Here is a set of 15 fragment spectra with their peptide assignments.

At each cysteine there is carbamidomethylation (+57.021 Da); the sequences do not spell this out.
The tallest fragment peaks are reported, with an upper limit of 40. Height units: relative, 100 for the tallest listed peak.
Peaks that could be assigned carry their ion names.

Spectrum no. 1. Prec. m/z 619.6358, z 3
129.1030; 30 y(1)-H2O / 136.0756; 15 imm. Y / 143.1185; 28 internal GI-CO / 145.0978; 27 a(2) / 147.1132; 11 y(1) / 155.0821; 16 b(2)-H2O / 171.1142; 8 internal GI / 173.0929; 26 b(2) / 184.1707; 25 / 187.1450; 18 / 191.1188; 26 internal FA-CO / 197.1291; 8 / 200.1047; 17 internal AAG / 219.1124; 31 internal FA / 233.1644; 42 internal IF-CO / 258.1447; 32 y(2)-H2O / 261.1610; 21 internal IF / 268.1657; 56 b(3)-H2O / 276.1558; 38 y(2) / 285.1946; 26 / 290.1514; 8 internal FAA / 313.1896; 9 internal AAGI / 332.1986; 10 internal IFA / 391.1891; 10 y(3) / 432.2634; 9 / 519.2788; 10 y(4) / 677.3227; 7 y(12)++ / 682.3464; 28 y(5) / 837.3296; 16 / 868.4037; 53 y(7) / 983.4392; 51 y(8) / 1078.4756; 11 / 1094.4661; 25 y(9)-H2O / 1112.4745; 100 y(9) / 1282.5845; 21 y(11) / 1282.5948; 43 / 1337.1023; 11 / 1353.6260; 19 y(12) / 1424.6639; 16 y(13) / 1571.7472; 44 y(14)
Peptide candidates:
1. ATIFAAGIEDGEYKDEK	0.99

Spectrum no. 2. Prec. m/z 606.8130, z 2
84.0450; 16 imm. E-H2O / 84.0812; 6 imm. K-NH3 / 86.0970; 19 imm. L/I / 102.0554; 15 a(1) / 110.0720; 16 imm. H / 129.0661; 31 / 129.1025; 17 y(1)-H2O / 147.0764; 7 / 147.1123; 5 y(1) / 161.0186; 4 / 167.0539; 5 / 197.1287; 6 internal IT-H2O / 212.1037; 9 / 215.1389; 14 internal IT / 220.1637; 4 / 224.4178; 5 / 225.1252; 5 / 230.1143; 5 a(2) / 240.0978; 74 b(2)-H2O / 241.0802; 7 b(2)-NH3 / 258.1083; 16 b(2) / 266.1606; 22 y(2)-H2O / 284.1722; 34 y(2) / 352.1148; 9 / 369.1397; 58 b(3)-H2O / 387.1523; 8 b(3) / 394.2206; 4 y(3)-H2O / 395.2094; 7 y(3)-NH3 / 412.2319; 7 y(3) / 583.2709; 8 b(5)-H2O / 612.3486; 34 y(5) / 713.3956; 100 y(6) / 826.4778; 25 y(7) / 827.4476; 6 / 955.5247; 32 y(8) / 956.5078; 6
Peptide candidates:
1. EQEITSLQHK	0.99

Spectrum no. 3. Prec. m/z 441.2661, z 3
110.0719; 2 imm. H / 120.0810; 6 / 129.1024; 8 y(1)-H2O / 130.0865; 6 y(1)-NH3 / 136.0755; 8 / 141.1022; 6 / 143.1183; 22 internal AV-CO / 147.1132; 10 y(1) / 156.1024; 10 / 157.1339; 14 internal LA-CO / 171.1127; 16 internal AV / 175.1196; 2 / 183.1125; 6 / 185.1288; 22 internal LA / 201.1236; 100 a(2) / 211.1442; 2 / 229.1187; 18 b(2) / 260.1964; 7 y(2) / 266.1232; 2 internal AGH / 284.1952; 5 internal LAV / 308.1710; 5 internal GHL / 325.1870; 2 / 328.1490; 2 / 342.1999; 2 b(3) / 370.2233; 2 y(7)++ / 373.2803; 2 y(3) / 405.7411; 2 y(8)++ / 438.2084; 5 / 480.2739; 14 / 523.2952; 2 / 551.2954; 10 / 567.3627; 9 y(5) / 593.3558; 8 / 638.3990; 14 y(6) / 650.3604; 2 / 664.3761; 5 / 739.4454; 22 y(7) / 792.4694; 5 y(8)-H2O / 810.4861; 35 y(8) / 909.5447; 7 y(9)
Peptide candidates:
1. DILAVATAGHLIK	0.99

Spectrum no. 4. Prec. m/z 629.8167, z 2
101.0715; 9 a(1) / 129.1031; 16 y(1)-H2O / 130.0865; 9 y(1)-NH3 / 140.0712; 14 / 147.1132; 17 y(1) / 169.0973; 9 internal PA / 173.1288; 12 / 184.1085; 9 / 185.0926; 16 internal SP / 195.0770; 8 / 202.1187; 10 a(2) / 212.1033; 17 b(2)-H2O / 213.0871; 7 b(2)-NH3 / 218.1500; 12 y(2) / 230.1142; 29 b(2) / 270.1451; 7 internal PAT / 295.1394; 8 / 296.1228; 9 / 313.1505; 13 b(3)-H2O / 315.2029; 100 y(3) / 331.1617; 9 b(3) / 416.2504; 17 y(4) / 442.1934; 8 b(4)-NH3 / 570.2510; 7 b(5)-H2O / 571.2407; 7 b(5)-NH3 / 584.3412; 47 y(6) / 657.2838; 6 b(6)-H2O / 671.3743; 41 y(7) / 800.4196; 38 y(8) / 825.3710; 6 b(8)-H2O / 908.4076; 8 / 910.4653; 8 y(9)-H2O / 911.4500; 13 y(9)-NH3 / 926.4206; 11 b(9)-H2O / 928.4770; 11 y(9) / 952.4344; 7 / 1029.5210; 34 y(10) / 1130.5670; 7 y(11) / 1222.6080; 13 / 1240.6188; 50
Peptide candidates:
1. QTTQESPATPAK	0.99

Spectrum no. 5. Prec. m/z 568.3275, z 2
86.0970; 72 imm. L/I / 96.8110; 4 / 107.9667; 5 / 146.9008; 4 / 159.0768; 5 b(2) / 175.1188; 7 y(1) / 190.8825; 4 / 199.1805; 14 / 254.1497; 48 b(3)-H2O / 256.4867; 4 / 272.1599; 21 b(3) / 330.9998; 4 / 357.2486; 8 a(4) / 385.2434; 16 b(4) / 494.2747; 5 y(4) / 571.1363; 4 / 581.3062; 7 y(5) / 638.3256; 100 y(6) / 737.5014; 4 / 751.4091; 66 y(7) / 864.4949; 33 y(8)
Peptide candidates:
1. GTIILGSGVYR	0.99

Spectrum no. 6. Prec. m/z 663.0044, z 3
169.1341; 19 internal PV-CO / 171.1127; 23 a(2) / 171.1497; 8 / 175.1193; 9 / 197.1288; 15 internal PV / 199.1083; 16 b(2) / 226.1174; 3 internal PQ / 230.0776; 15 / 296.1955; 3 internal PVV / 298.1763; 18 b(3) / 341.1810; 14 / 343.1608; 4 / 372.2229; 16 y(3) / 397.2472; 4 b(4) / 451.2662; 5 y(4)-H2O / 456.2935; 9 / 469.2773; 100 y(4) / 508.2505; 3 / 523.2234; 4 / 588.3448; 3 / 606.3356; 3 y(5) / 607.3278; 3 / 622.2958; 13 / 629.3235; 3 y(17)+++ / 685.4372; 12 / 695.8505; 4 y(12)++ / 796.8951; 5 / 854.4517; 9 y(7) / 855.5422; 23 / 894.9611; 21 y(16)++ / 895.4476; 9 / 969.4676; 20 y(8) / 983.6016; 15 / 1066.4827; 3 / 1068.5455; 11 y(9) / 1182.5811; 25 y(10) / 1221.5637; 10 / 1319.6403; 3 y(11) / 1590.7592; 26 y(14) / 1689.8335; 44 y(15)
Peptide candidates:
1. TPVVAEAHNVDTFHPPQK	0.99

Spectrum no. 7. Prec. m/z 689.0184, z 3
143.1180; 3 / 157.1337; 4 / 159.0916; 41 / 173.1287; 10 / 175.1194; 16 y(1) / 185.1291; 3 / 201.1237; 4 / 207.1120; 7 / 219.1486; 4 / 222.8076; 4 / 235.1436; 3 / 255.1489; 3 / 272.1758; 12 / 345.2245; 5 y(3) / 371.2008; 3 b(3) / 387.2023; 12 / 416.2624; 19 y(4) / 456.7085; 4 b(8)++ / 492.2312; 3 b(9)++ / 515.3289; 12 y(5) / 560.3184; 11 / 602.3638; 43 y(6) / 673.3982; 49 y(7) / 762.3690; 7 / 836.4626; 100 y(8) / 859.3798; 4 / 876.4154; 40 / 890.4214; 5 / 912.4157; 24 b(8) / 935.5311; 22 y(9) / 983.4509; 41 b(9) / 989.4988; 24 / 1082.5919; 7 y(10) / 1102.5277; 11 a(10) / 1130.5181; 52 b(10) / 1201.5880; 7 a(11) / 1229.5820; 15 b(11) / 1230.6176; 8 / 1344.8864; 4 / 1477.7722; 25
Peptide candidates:
1. VDRPNSQDAFVYASVAVAR	0.99

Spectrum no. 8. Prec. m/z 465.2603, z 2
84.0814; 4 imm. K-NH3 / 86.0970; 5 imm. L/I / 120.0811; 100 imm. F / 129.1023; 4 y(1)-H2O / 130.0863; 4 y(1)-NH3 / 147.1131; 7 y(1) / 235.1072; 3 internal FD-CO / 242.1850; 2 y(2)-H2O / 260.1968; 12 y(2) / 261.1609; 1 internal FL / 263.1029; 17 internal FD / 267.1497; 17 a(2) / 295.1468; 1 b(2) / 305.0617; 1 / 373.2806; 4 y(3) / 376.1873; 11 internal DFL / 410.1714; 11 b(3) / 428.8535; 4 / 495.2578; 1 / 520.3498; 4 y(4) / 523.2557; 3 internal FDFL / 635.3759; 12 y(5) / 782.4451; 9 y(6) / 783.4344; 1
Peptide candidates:
1. FFDFLLK	0.99

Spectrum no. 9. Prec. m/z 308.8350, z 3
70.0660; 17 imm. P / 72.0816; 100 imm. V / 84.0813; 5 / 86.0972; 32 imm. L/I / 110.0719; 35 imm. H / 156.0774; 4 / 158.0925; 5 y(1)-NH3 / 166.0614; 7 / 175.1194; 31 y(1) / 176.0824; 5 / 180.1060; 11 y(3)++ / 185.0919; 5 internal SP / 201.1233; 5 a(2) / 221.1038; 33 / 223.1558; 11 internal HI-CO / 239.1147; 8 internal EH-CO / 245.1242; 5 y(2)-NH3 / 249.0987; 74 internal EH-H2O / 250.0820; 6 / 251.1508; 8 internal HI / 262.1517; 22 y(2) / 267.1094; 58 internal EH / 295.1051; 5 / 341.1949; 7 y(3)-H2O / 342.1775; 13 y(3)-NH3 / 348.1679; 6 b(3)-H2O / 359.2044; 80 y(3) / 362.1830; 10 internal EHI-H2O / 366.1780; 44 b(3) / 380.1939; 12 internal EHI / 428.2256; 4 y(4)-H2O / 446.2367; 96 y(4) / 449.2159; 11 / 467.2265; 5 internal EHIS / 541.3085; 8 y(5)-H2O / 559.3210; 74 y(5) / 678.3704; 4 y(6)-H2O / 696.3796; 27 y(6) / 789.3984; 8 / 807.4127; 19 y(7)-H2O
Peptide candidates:
1. VEHISPSR	0.99

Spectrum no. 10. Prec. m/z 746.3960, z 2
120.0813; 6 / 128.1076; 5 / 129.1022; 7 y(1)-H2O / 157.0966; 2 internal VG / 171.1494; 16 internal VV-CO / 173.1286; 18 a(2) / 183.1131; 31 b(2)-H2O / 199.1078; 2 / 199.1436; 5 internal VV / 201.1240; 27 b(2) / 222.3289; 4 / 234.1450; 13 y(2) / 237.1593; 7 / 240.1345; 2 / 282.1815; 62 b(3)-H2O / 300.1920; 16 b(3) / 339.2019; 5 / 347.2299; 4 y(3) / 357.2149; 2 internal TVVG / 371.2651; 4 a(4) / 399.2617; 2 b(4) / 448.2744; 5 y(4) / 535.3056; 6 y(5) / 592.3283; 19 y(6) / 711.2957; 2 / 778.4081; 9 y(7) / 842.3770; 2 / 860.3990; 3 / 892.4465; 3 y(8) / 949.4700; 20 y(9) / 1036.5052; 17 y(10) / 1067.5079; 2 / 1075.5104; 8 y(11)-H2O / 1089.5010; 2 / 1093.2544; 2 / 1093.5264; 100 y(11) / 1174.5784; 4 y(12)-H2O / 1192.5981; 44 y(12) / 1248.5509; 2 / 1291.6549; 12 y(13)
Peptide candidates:
1. VTVVGSGNWGSTISK	0.99

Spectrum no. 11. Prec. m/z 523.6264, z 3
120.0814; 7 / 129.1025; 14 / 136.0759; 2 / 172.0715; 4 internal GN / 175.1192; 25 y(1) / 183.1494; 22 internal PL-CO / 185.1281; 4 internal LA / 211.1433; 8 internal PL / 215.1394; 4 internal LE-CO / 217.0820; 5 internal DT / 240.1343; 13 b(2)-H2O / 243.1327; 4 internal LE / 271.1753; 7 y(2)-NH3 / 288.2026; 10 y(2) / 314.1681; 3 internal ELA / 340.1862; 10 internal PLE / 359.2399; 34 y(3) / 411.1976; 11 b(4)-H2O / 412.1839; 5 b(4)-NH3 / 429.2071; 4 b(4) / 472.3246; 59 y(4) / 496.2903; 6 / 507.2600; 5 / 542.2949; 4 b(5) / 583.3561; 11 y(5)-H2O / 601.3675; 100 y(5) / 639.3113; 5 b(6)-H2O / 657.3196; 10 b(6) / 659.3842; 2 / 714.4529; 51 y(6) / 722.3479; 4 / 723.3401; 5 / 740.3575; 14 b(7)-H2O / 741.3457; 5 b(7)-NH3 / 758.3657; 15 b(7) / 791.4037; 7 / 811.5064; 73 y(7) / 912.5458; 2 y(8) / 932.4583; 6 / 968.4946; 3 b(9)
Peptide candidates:
1. EKGNIDTPLELAIR	0.99

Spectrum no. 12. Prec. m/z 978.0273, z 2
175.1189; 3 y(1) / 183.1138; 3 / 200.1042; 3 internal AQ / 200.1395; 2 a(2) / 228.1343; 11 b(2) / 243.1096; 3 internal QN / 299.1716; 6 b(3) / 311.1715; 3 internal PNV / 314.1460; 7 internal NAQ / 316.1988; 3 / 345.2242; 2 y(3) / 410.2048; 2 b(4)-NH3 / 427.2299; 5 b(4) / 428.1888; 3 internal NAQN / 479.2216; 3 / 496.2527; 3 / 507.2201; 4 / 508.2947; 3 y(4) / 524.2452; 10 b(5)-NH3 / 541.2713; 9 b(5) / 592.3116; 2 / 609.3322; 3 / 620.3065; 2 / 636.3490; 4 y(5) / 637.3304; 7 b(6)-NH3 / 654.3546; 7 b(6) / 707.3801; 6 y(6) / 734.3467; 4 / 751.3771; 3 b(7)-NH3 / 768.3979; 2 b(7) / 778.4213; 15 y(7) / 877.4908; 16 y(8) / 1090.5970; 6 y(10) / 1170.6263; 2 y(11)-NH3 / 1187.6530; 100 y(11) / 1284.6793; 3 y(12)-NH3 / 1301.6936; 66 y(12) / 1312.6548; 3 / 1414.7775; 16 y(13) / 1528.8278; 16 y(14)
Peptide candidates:
1. LNAQNINPNVVAAQYAVR	0.99

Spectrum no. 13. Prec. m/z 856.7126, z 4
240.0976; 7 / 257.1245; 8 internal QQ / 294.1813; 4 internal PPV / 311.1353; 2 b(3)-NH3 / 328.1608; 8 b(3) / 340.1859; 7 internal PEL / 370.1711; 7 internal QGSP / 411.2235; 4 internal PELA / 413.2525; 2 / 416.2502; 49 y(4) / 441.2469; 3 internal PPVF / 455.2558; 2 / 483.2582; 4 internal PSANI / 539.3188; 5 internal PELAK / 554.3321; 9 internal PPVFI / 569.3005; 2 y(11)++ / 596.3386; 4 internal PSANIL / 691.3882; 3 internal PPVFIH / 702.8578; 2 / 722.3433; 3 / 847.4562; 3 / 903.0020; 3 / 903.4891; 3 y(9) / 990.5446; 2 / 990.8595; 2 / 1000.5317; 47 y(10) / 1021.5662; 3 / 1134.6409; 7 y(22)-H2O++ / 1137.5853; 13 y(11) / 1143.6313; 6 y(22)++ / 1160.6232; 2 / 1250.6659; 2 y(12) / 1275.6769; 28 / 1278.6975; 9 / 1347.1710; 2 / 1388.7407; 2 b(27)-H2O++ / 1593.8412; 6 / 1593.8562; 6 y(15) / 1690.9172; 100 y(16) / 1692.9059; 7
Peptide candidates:
1. AQQQGSPELAKPSANILPPVFIHPTATVDPTAK	0.90

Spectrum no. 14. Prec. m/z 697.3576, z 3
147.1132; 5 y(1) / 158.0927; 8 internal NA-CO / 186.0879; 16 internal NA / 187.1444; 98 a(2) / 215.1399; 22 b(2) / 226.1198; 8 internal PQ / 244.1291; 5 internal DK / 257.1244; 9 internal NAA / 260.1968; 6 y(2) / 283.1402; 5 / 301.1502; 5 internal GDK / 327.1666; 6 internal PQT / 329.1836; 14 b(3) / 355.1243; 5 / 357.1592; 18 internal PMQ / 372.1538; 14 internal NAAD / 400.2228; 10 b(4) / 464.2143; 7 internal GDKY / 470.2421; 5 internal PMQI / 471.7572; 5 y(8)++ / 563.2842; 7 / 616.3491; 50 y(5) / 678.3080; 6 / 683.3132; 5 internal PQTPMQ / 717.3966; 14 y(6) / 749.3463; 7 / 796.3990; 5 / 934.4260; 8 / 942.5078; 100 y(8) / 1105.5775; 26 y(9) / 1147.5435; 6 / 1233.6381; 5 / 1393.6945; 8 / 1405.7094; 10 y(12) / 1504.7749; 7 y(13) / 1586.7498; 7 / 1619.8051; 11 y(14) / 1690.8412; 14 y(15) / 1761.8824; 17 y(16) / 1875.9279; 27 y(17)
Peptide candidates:
1. TLNAADVGDKYPQTPMQIK	0.99

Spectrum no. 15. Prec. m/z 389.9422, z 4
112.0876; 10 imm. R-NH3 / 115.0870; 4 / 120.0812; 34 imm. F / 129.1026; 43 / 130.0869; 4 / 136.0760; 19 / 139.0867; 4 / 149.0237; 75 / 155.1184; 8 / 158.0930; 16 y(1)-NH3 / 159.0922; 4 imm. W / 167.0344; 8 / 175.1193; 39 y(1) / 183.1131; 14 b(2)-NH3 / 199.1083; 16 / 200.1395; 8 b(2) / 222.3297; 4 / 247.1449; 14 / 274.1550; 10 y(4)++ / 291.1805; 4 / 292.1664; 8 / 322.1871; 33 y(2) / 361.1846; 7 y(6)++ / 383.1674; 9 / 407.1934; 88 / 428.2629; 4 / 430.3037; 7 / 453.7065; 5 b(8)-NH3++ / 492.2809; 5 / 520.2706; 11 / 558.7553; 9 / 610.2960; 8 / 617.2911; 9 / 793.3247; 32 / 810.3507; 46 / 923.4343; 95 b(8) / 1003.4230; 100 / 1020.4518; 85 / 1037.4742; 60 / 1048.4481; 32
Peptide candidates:
1. KAWTM(+15.99)TTSSPQFR	0.98

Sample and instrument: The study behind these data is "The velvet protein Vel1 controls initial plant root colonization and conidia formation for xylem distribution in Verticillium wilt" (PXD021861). The sample originates from Verticillium dahliae JR2. Proteolysis: trypsin. MS used: Q Exactive HF. Multiply charged fragments may be listed at their singly charged m/z, since the data were charge-deconvoluted.